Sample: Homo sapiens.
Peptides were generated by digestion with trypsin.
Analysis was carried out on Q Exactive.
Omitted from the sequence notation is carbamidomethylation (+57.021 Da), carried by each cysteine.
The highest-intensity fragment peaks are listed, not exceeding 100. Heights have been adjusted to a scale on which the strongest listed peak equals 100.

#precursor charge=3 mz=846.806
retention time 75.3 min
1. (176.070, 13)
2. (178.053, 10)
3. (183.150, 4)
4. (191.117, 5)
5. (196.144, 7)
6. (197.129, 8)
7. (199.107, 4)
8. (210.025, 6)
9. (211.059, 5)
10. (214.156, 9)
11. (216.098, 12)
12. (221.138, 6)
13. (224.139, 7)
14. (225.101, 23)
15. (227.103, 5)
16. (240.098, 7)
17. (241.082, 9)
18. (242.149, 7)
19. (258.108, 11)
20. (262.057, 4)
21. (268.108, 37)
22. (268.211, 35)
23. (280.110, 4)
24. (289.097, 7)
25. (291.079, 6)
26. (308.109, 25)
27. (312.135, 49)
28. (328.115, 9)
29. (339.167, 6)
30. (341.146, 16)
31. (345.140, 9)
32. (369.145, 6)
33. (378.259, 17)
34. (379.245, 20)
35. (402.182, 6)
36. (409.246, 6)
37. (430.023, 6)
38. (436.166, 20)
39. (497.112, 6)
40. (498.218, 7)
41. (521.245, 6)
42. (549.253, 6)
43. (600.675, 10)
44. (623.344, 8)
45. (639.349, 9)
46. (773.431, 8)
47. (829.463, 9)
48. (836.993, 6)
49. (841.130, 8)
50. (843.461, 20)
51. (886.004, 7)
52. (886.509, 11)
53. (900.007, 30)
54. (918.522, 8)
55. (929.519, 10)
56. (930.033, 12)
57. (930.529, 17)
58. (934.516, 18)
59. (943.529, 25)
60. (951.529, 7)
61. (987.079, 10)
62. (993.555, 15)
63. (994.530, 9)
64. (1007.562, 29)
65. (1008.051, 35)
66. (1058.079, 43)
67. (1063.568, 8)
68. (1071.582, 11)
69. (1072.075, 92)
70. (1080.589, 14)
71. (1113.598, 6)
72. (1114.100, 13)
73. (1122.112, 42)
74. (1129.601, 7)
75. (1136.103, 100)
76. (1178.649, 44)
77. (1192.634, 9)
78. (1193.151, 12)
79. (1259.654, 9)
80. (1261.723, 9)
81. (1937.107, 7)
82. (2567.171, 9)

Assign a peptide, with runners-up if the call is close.
FCQLLWR(+10)PR(+10)PPTLLSQEQIK(+8) [99%]

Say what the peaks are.
* 268.211 = y2
* 1261.723 = y11
* 308.109 = b2
* 436.166 = b3
* 549.253 = b4
* 639.349 = b9^2
* 843.461 = b13^2
* 900.007 = b14^2
* 943.529 = b15^2
* 1007.562 = b16^2
* 1072.075 = b17^2
* 1136.103 = b18^2
* 1192.634 = b19^2
* 378.259 = y3-18
* 379.245 = y3-17
* 836.993 = y14-18^2
* 930.033 = y15-18^2
* 930.529 = y15-17^2
* 987.079 = y16-17^2
* 1259.654 = b9-18
* 934.516 = b15-18^2
* 1063.568 = b17-17^2
* 280.110 = a2
* 841.130 = p-17^3
* 199.107 = internal PT
* 214.156 = internal QL-28
* 216.098 = internal SQ
* 240.098 = internal QE-18
* 242.149 = internal QL
* 258.108 = internal QE
* 289.097 = internal CQ
* 345.140 = internal SQE
* 402.182 = internal CQL
* 409.246 = internal PPTL

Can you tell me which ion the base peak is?
m/z 1136.103 represents b18^2, namely the first 18 residues (FCQLLWRPRPPTLLSQEQ), charge 2+.